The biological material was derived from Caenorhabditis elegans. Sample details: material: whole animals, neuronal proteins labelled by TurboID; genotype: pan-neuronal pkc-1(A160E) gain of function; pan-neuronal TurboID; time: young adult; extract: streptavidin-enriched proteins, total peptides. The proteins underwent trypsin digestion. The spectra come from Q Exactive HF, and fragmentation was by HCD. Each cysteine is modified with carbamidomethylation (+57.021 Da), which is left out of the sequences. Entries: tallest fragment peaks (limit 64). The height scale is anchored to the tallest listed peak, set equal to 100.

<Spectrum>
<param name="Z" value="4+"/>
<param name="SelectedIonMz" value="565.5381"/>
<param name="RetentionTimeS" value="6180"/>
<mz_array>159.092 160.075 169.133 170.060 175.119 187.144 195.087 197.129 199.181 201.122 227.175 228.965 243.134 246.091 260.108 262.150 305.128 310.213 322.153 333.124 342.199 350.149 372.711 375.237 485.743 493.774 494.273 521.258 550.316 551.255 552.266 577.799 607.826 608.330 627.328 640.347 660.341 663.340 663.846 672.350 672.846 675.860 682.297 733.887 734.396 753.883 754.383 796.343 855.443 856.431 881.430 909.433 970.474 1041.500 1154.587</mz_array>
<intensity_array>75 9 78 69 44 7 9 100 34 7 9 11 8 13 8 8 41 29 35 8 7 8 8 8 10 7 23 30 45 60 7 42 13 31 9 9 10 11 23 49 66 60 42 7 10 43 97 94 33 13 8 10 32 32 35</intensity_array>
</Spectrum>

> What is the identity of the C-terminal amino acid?
R (arginine).

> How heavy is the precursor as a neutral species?
It comes to 2258.123 Da, via (m/z − 1.00728) × 4.

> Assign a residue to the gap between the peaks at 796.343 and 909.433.
gap=113.090; residue=leucine or isoleucine (L/I); residue mass=113.084

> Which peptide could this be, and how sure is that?
1. HGGLGEMNIPVLADTNHQISR (0.99)

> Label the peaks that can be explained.
175.119 y1
262.150 y2
375.237 y3
640.347 y5
754.383 y6
855.443 y7
970.474 y8
485.743 y8^2
1041.500 y9
521.258 y9^2
1154.587 y10
577.799 y10^2
627.328 y11^2
675.860 y12^2
195.087 b2
551.255 b6
682.297 b7
796.343 b8
909.433 b9
881.430 a9
169.133 internal-PV-CO
197.129 internal-PV
201.122 internal-IS
246.091 internal-MN
310.213 internal-IPV